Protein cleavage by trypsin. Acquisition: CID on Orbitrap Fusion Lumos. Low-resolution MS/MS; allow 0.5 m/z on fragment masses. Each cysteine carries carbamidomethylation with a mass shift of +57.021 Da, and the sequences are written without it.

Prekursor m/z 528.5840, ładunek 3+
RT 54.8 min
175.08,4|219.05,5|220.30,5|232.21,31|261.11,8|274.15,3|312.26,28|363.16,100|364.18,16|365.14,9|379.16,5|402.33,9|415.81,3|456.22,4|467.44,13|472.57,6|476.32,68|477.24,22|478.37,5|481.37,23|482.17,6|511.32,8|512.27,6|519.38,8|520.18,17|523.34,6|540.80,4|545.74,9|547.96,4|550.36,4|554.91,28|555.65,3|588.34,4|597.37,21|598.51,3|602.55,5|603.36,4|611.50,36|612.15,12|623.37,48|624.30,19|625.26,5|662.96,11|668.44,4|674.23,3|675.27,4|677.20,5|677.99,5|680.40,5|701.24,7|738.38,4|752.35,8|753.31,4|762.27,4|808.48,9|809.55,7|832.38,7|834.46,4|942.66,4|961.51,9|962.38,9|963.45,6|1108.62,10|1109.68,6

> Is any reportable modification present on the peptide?
The answer is no.

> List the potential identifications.
MEHYLSAEFLMGR
Conf.: 0.99

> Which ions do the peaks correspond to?
y1 (175.08); y2 (232.21); y3 (363.16); y4 (476.32); y5 (623.37); y5++ (312.26); y6 (752.35); b2 (261.11); b7 (832.38); b8 (961.51); b8++ (481.37); b9 (1108.62); b9++ (554.91); b10++ (611.50); b9-H2O++ (545.74); y3 isotope (364.18); y4 isotope (477.24); y5 isotope (624.30); y6 isotope (753.31); b9 isotope (1109.68)

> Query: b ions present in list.
b2, b7, b8, b9 and b10.